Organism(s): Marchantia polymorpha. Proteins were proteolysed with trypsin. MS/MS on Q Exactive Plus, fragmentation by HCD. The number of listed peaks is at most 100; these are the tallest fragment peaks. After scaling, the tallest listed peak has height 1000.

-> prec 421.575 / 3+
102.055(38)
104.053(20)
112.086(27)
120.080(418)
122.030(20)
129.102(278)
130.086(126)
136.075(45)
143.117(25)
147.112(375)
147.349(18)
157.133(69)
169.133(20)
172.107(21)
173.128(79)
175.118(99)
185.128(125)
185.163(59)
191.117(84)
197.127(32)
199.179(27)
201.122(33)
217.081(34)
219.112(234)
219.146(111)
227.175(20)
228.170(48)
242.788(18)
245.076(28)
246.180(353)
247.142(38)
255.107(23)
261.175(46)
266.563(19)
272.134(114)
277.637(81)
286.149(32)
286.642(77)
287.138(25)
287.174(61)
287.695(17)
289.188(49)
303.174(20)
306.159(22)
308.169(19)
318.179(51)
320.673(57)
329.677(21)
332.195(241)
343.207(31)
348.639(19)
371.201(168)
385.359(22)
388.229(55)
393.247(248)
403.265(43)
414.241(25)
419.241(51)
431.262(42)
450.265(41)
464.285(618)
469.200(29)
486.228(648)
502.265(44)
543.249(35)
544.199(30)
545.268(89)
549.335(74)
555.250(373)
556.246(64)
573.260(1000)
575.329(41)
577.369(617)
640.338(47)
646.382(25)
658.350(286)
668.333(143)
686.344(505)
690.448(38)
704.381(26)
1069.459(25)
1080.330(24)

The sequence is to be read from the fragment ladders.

With a charge of 3+, the precursor at m/z 421.575 amounts to 1261.703 Da as a neutral molecule.

Reading the y ions from the C-terminus, with water plus a proton (19.018) as the start:
y1 147.112: +128.094 = K
y2 246.180: +99.068 = V
y3 393.247: +147.067 = F
y4 464.285: +71.038 = A
y5 577.369: +113.084 = L/I
y6 690.448: +113.079 = L/I
Delta mass, final y ion to intact peptide (MH+): 572.26 = an unread stretch

The b ladder begins at 1.007 (a proton) and is read from the N-terminus:
b2 272.134: +271.127 = possibly D + R (order not shown)
b3 371.201: +99.067 = V
b4 486.228: +115.027 = D
b5 573.260: +87.032 = S
b6 686.344: +113.084 = L/I

So far the sequence reads [gap 271.127]VDSLLAFVK, with masses in place of the unread parts. Leu and Ile weigh the same, so both are written L.

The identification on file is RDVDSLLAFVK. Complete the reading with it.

The gap of 271.127 is RD, calculated 271.128.
The whole peptide comes to 1261.703 Da, against 1261.703 measured.

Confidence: 0.99
Explained peaks: 147.112 is y1; 246.180 is y2; 393.247 is y3; 197.127 is y3++; 464.285 is y4; 577.369 is y5; 289.188 is y5++; 690.448 is y6; 272.134 is b2; 371.201 is b3; 486.228 is b4; 573.260 is b5; 686.344 is b6; 129.102 is y1-H2O; 130.086 is y1-NH3; 228.170 is y2-H2O; 255.107 is b2-NH3; 469.200 is b4-NH3; 555.250 is b5-H2O; 668.333 is b6-H2O; 343.207 is a3; 545.268 is a5; 658.350 is a6; 157.133 is int(LA-CO); 173.128 is int(SL-CO); 185.128 is int(LA); 191.117 is int(AF-CO); 199.179 is int(LL-CO); 201.122 is int(SL); 219.112 is int(AF); 219.146 is int(FV-CO); 227.175 is int(LL); 247.142 is int(FV); 318.179 is int(AFV); 332.195 is int(LAF); 431.262 is int(LAFV); 112.086 is Imm-R-NH3; 120.080 is Imm-F